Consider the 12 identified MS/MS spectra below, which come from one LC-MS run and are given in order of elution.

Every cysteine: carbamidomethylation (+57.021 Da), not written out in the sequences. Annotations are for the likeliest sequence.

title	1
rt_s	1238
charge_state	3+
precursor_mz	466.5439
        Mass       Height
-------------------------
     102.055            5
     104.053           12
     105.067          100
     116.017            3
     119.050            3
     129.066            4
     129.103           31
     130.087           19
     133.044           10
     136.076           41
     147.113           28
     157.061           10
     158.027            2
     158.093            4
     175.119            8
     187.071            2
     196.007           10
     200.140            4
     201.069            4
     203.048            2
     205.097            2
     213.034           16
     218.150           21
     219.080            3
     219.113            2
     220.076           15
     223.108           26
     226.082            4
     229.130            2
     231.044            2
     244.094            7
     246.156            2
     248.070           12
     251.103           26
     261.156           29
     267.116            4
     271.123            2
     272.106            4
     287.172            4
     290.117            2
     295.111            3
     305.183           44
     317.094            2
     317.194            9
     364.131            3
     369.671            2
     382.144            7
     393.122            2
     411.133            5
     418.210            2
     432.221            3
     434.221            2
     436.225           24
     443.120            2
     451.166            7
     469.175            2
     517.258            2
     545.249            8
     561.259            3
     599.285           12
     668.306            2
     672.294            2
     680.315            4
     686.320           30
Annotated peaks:
- 102.055: imm(E)
- 104.053: imm(M)
- 136.076: imm(Y)
- 158.093: y1-NH3
- 175.119: y1
- 229.130: y2-NH3
- 246.156: y2
- 271.123: b2-NH3
- 317.194: y3
- 432.221: y4
- 517.258: a4
- 545.249: b4
- 561.259: y5
- 672.294: y6-H2O
Proposed sequence: MREQYEEDAAR
Chance of being right: 0.90
Bonds covered: 6 of 10

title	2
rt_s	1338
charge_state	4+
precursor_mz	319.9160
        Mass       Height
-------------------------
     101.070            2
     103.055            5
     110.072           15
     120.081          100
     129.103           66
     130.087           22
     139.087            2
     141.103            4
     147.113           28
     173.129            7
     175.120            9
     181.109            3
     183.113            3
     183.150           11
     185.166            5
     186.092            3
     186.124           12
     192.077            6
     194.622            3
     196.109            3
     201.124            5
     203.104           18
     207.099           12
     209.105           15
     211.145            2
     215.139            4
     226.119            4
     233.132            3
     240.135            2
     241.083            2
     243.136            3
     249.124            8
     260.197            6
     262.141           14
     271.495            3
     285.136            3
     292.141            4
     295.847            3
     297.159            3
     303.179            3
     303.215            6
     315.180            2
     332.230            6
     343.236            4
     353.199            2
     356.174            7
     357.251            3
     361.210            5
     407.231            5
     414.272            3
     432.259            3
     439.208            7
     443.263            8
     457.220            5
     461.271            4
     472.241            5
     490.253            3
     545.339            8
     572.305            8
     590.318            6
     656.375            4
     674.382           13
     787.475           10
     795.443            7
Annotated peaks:
- 110.072: imm(H)
- 120.081: imm(F)
- 129.103: y1-H2O
- 130.087: y1-NH3
- 147.113: y1
- 332.230: y3
- 356.174: internal AHF
- 443.263: y4-H2O
- 457.220: internal AHFT
- 461.271: y4
- 572.305: y5-H2O
- 590.318: y5
Proposed sequence: MAHFTVEEGKK
Chance of being right: 0.90
Bonds covered: 4 of 10

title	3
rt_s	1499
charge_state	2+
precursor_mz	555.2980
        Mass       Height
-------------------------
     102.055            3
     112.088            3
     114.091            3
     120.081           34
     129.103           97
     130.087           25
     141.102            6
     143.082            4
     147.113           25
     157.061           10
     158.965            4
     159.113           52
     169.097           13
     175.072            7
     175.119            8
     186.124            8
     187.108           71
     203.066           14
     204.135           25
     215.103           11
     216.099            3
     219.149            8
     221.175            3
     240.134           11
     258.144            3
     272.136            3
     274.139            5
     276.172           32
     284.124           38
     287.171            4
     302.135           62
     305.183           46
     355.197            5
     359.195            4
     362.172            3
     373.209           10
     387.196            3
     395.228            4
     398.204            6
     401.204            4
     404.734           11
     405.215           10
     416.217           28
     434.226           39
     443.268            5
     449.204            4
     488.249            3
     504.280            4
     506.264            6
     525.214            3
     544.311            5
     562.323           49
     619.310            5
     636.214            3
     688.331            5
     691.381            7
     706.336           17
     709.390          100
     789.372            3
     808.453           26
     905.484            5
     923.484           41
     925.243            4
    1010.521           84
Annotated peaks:
- 102.055: imm(E)
- 120.081: imm(F)
- 129.103: y1-H2O
- 130.087: y1-NH3
- 147.113: y1
- 159.113: a2
- 169.097: b2-H2O
- 175.072: internal SD-CO
- 186.124: y2-H2O
- 187.108: b2
- 203.066: internal SD
- 204.135: y2
- 215.103: internal DV
- 240.134: internal KE-H2O
- 258.144: internal KE
- 274.139: a3
- 276.172: internal FK
- 284.124: b3-H2O
- 287.171: y3-H2O
- 302.135: b3
- 305.183: y3
- 355.197: y6 2+
- 359.195: internal KET
- 362.172: internal DVF
- 373.209: a4
- 401.204: b4
- 404.734: y7 2+
- 405.215: internal FKE
- 416.217: y4-H2O
- 434.226: y4
- 449.204: internal SDVF
- 504.280: internal VFKE
- 506.264: internal FKET
- 544.311: y5-H2O
- 562.323: y5
- 691.381: y6-H2O
- 709.390: y6
- 808.453: y7
- 905.484: y8-H2O
- 923.484: y8
- 1010.521: y9
Proposed sequence: VSDVFKETGK
Chance of being right: 0.99
Bonds covered: 9 of 9

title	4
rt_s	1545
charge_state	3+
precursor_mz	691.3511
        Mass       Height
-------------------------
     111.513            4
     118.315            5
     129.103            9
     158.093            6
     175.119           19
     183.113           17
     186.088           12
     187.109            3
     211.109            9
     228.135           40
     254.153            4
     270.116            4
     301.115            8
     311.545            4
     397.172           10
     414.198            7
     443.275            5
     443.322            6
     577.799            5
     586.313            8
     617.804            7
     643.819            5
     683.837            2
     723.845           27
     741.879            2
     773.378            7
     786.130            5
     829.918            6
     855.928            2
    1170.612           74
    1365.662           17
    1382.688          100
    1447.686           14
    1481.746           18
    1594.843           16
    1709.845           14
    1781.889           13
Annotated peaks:
- 158.093: y1-NH3
- 175.119: y1
- 211.109: b2-NH3
- 228.135: b2
- 301.115: internal NAD
- 397.172: b4-NH3
- 414.198: b4
- 617.804: y10 2+
- 723.845: y12 2+
- 773.378: y13 2+
- 829.918: y14 2+
- 1170.612: y10-CH4SO
- 1382.688: y12-CH4SO
- 1481.746: y13-CH4SO
- 1594.843: y14-CH4SO
Proposed sequence: LNADIVPDKNGNM(+15.99)TQNRR
Chance of being right: 0.90
Bonds covered: 6 of 17

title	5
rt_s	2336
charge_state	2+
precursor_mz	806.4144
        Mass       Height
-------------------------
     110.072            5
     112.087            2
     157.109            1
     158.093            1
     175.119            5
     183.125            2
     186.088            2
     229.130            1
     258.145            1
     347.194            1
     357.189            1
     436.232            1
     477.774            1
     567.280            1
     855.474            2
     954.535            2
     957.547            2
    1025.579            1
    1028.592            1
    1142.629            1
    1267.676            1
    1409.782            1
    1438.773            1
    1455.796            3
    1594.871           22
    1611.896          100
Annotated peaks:
- 110.072: imm(H)
- 158.093: a2
- 186.088: b2
- 258.145: y2-H2O
- 347.194: y3
- 436.232: b4
- 567.280: b5
Proposed sequence: ANIHMGITAENIAEK
Chance of being right: 0.90
Bonds covered: 4 of 14
Another precursor seems to contribute: RAELNASLVAQNVAR, charge 2, m/z 806.45; its peaks: y1 175.119, b3 357.189, b8 855.474, b9 954.535, y9 957.547, b10 1025.579, y10 1028.592, y11 1142.629, b12 1267.676, y14 1455.796

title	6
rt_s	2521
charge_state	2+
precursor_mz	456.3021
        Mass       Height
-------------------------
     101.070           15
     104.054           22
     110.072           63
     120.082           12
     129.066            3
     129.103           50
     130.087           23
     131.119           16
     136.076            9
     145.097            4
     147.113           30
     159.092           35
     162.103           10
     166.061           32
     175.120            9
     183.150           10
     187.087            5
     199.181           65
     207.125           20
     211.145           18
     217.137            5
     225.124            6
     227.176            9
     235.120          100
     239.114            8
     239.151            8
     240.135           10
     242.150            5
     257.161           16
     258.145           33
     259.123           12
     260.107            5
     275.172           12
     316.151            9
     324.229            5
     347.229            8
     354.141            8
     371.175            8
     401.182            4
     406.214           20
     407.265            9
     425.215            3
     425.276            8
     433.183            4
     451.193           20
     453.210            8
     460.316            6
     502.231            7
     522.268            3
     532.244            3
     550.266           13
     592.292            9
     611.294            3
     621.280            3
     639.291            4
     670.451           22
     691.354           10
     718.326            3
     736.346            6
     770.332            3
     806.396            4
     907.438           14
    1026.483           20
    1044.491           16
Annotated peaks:
- 101.070: imm(Q)
- 129.103: y1-H2O
- 130.087: y1-NH3
- 147.113: y1
- 225.124: b2-NH3
- 242.150: b2
- 347.229: y3
- 460.316: y4
- 670.451: y6
Proposed sequence: IQPLITVK
Chance of being right: 0.90
Bonds covered: 4 of 7
Another precursor seems to contribute: ILPHTDVWMQK, charge 3, m/z 456.58; its peaks: b2 227.176, y2 275.172, b3 324.229, y3 406.214, y4 592.292, y7 907.438, y8 1044.491

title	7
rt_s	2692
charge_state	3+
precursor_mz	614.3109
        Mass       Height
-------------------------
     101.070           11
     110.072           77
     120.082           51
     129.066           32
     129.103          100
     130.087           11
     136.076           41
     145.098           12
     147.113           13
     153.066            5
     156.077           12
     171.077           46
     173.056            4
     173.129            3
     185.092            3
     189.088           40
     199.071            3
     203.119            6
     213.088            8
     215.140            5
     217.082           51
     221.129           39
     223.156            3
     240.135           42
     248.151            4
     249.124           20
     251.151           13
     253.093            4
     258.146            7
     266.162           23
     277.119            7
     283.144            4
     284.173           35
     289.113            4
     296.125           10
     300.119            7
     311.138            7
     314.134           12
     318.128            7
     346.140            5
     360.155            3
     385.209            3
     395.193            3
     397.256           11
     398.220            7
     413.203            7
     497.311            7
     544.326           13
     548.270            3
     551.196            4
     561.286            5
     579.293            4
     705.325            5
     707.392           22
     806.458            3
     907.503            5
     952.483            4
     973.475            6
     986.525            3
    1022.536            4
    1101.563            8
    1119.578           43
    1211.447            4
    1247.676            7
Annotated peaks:
- 110.072: imm(H)
- 120.082: imm(F)
- 129.103: y1-H2O
- 130.087: y1-NH3
- 136.076: imm(Y)
- 147.113: y1
- 185.092: internal PD-CO
- 189.088: a2
- 199.071: b2-H2O
- 213.088: internal PD
- 217.082: b2
- 221.129: internal TF-CO
- 223.156: internal LH-CO
- 240.135: internal EK-H2O
- 249.124: internal TF
- 251.151: internal LH
- 258.146: internal EK
- 266.162: y2-H2O
- 277.119: internal FE
- 283.144: internal YF-CO
- 284.173: y2
- 296.125: internal PDT-H2O
- 300.119: b3-H2O
- 311.138: internal YF
- 314.134: internal PDT
- 318.128: b3
- 397.256: y3
- 398.220: internal FLH
- 413.203: internal PDTV
- 544.326: y4
- 561.286: internal YFLH
- 707.392: y5
- 806.458: y6
- 907.503: y7
- 1022.536: y8
- 1101.563: y9-H2O
- 1119.578: y9
- 1247.676: y10
Proposed sequence: TDTFEKPDTVYFLHK
Chance of being right: 0.99
Bonds covered: 12 of 14

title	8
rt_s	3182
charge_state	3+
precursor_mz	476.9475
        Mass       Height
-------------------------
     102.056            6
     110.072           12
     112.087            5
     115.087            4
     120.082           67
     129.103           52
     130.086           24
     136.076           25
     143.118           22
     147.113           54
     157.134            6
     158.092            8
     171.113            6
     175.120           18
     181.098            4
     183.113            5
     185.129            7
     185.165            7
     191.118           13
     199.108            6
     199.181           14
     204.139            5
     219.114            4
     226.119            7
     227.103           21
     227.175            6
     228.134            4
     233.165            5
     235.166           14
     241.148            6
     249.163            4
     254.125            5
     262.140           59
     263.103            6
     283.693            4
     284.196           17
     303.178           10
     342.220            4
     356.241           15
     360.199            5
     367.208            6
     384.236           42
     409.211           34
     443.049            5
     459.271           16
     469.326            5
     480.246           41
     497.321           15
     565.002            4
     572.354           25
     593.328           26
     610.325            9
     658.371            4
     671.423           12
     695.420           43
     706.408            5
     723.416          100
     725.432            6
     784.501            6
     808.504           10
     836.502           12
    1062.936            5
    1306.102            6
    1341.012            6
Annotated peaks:
- 102.056: imm(E)
- 112.087: imm(R-NH3)
- 120.082: imm(F)
- 129.103: y1-H2O
- 130.086: y1-NH3
- 147.113: y1
- 157.134: internal IA-CO
- 185.129: internal IA
- 191.118: internal AF-CO
- 199.108: internal PE-CO
- 199.181: internal II-CO
- 219.114: internal AF
- 227.103: internal PE
- 227.175: internal II
- 228.134: b2
- 249.163: b4 2+
- 262.140: y2
- 263.103: internal FD
- 356.241: a3
- 367.208: b3-NH3
- 384.236: b3
- 409.211: y3
- 469.326: a4
- 480.246: y4
- 497.321: b4
- 593.328: y5
- 658.371: y11 2+
- 695.420: a6
- 706.408: y6
- 723.416: b6
- 808.504: a7
- 836.502: b7
Proposed sequence: LNRIPEIIAFDK
Chance of being right: 0.99
Bonds covered: 10 of 11

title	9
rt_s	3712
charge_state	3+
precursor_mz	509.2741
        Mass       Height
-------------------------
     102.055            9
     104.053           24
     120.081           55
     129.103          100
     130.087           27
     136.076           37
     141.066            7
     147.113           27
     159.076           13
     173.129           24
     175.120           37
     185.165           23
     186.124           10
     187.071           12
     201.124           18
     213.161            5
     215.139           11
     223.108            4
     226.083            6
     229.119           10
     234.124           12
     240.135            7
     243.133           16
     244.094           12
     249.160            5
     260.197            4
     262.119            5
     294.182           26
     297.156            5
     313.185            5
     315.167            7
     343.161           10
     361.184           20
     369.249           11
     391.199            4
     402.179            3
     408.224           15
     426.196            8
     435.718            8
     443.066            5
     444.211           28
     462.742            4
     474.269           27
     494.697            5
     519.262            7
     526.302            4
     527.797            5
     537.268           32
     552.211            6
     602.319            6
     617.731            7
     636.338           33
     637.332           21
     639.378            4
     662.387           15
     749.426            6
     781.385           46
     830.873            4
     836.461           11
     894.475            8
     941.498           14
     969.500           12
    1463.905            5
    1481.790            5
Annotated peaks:
- 120.081: imm(F)
- 136.076: imm(Y)
- 175.120: y1
- 185.165: a2
- 213.161: b2
- 315.167: internal LGGS
- 361.184: y3
- 391.199: y7 2+
- 474.269: y4
- 637.332: y5
- 781.385: y7
- 894.475: y8
Proposed sequence: VLGGSFAIGSYIADR
Chance of being right: 0.99
Bonds covered: 7 of 14

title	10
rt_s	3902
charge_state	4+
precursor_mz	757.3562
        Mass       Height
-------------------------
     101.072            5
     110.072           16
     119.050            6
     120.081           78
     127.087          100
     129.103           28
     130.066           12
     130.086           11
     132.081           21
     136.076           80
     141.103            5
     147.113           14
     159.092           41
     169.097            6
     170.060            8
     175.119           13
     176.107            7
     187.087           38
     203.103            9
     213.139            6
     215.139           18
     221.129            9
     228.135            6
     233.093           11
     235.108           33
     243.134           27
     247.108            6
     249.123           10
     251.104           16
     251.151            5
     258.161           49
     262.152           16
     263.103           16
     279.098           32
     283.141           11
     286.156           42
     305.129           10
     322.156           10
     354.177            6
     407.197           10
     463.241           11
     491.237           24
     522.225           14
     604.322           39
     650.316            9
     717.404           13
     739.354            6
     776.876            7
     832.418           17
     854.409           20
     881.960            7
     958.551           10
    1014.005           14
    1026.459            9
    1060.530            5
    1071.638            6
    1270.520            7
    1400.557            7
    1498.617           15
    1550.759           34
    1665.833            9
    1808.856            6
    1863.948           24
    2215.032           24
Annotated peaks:
- 110.072: imm(H)
- 120.081: imm(F)
- 129.103: y1-H2O
- 130.066: y2-NH3 2+
- 130.086: y1-NH3
- 136.076: imm(Y)
- 147.113: y1
- 159.092: imm(W)
- 258.161: a2
- 283.141: internal PAN
- 286.156: b2
- 354.177: internal PANA
- 407.197: y3
- 491.237: internal PANAH
- 522.225: y4
- 604.322: internal PANAHL
- 650.316: y5
- 854.409: y7
- 1026.459: y9
- 1270.520: y11
- 2215.032: y20
Proposed sequence: VWYDFTPANAHLIVEDEGDGFKDMEK
Chance of being right: 0.90
Bonds covered: 9 of 25

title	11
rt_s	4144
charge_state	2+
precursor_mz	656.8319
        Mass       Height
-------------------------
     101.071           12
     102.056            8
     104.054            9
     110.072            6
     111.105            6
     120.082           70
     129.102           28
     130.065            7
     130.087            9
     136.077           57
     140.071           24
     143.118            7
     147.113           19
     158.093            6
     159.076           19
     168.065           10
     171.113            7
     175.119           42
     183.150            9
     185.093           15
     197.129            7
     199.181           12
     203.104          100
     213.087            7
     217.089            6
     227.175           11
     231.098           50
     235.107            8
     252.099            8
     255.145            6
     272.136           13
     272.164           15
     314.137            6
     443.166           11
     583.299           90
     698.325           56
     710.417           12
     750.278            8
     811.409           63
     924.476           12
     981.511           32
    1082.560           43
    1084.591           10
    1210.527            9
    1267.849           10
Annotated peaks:
- 102.056: imm(E)
- 120.082: imm(F)
- 143.118: internal GL-CO
- 158.093: y1-NH3
- 159.076: internal TG
- 171.113: internal GL
- 175.119: y1
- 199.181: internal LL-CO
- 203.104: a2
- 213.087: b2-H2O
- 227.175: internal LL
- 231.098: b2
- 272.136: y2-NH3
- 314.137: b3-H2O
- 583.299: y4
- 698.325: y5
- 811.409: y6
- 981.511: y8
- 1082.560: y9
Proposed sequence: TETGLLDFFNR
Chance of being right: 0.99
Bonds covered: 6 of 10

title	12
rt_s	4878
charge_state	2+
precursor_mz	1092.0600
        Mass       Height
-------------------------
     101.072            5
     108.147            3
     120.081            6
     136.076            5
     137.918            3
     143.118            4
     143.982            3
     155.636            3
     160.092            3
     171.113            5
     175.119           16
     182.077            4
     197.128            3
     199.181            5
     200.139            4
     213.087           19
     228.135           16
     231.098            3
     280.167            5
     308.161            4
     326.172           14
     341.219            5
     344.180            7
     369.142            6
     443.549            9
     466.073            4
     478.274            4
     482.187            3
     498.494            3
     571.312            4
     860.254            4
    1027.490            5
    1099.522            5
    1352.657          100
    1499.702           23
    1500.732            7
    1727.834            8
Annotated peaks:
- 120.081: imm(F)
- 136.076: imm(Y)
- 175.119: y1
- 197.128: internal PV
- 200.139: internal IN-CO
- 213.087: b2-H2O
- 228.135: internal IN
- 231.098: b2
- 326.172: b3-H2O
- 341.219: internal LIN
- 344.180: b3
- 571.312: b5
- 1027.490: y8
- 1352.657: y11
- 1499.702: y12
Proposed sequence: ETLINLFPVETYTNLMER
Chance of being right: 0.90
Bonds covered: 7 of 17

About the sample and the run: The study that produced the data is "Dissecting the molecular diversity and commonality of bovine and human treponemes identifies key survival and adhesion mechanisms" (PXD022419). Conditions of this sample: material: cell pellet. The protease here was trypsin. The instrument was Q Exactive.